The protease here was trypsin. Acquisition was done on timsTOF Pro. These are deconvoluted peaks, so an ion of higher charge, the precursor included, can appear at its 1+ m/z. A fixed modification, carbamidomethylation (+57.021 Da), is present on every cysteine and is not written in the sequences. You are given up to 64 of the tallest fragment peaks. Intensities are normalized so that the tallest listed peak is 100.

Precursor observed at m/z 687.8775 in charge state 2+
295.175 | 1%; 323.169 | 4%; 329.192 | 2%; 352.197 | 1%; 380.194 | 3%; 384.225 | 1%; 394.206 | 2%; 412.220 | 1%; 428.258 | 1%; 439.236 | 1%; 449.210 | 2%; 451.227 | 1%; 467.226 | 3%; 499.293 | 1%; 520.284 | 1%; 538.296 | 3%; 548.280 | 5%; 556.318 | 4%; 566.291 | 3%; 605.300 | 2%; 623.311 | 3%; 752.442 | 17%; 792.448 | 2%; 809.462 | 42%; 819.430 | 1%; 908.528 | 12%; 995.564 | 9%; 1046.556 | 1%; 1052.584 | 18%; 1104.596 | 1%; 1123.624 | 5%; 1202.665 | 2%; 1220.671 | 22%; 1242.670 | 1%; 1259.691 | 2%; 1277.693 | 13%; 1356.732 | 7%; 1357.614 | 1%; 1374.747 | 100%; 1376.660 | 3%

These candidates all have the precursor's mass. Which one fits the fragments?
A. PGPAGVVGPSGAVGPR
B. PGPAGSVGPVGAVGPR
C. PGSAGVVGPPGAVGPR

B
b and y ions matched to peaks: 13 for A, 19 for B and 8 for C.

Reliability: secure
Identified fragments:
prec 1374.747
y9 809.462
y14 1220.671
y12 1052.584
y8 752.442
y15 1277.693
y10 908.528
y11 995.564
y13 1123.624
b7-H2O 548.280
y6 556.318
b4 323.169
b7 566.291
b6 467.226
b5 380.194
a7 538.296
b8 623.311
y9-NH3 792.448
y3 329.192
b8-H2O 605.300
y15-H2O 1259.691
b6-H2O 449.210
y14-H2O 1202.665
a4 295.175
a5 352.197
b13 1046.556
y5 499.293
y4 428.258
b10 819.430
PAGSV internal 412.220